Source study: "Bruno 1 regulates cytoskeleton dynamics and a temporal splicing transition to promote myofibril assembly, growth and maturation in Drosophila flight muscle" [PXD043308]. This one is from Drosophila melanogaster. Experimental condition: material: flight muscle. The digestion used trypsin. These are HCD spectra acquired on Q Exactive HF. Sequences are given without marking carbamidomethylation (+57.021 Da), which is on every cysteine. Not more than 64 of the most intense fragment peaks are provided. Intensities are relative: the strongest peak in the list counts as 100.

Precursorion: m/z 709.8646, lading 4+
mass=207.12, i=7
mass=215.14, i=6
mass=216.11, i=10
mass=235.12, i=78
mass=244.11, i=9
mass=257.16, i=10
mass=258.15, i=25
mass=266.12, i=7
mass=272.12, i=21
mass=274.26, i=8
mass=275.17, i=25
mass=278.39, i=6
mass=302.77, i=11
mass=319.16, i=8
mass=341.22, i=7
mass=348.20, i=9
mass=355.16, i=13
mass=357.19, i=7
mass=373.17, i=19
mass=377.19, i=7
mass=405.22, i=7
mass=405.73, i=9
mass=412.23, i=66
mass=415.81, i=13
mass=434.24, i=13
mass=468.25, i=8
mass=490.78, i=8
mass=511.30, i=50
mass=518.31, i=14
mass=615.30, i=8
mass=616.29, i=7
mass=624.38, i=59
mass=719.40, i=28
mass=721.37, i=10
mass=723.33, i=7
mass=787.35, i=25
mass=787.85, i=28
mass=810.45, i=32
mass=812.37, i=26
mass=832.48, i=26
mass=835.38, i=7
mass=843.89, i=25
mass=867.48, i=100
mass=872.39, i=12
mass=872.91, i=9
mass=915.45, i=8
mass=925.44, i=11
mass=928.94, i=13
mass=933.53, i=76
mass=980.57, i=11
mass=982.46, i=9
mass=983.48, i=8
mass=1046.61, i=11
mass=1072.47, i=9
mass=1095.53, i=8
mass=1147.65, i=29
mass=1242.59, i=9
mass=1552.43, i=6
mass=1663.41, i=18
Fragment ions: y2 +QK at 275.17, y3 +H at 412.23, y4 +V at 511.30, y5 +L at 624.38, y6 +W at 810.45, y6^2+ at 405.73, y7 +G at 867.48, y7^2+ at 434.24, y8 +L at 980.57, y8^2+ at 490.78, b4 at 405.22, b5 +I at 518.31, b9 at 982.46, b10 +L at 1095.53, b11 +M[Oxidation] at 1242.59, b15^2+ at 872.39, b16^2+ +L at 928.94, y2-H2O at 257.16, y2-NH3 at 258.15, internal-PH-CO at 207.12, internal-GW-CO at 216.11, internal-PH at 235.12, internal-GW at 244.11, internal-HQ at 266.12, internal-IPH at 348.20, internal-LGW at 357.19
Best hit: GIPHIYEGDLM[Oxidation]KEDELLGWLVHQK
Confidence: almost certain, 99%
Elemental formula: C129H198N32O38S; Matched intensity: 54%; Backbone bonds with an ion: 13 of 23; Observed mass: 2835.429 Da; Stretches of unproven order: G1-H4, Y6-D9, K12-E15, Q23-K24
Another precursor seems to contribute: DGVTLTLSTLVDGK/2 at m/z 709.89, with b3 at 272.12, y3 at 319.16, b4 at 373.17, y7 at 719.40, y8 at 832.48, y9 at 933.53, y10 at 1046.61, y11 at 1147.65